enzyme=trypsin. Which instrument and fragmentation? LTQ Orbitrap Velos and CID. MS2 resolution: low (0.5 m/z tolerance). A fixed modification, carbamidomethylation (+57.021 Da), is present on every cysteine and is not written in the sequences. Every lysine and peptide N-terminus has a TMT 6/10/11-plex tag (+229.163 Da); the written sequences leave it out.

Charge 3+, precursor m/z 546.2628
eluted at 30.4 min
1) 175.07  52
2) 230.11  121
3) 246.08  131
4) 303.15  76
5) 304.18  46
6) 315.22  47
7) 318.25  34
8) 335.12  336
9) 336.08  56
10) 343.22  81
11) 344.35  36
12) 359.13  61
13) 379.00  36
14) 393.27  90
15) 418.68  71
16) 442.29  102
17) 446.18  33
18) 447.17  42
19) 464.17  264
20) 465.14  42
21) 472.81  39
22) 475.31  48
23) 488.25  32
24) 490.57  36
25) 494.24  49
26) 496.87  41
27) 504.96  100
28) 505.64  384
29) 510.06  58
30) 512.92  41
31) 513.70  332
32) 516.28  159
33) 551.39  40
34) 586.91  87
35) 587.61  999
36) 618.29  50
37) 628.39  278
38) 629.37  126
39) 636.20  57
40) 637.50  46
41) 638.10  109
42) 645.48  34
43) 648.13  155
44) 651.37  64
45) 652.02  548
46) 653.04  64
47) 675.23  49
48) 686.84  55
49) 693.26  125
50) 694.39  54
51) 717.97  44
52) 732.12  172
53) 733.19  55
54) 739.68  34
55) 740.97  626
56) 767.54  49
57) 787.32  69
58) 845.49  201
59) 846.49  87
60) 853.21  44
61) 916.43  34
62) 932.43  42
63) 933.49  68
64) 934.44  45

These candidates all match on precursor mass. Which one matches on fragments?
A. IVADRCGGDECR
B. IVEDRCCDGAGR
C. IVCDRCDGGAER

Select A (IVADRCGGDECR).

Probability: 99%
Marked peaks: 175.07 y1, 335.12 y2, 464.17 y3, 636.20 y5, 693.26 y6, 853.21 y7, 505.64 y8++, 648.13 y11++, 343.22 b1, 442.29 b2, 628.39 b4, 472.81 b6++, 587.61 b9++, 652.02 b10++, 732.12 b11++, 446.18 y3-H2O, 447.17 y3-NH3, 618.29 y5-H2O, 675.23 y6-H2O, 315.22 a1, 465.14 y3 M+1, 629.37 b4 M+1, 694.39 y6 M+1